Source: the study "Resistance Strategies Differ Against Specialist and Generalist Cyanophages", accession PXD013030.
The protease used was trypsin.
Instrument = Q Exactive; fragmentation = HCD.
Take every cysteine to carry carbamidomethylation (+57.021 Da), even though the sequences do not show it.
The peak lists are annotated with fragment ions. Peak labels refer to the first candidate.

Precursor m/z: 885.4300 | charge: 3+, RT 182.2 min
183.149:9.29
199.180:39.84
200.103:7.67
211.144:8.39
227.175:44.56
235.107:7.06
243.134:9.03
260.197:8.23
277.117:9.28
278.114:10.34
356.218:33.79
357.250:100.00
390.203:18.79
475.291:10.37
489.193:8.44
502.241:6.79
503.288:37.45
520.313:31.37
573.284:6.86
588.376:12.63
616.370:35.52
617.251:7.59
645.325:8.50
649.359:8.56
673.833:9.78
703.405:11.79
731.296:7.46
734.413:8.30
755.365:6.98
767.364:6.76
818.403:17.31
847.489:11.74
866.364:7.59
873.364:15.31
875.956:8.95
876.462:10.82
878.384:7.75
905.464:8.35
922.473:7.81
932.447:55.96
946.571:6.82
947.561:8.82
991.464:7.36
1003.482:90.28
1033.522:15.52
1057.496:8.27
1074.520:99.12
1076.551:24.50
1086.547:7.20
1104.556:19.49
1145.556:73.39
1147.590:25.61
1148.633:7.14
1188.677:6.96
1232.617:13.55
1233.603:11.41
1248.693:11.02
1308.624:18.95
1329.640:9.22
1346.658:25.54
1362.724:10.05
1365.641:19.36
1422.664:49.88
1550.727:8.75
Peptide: none found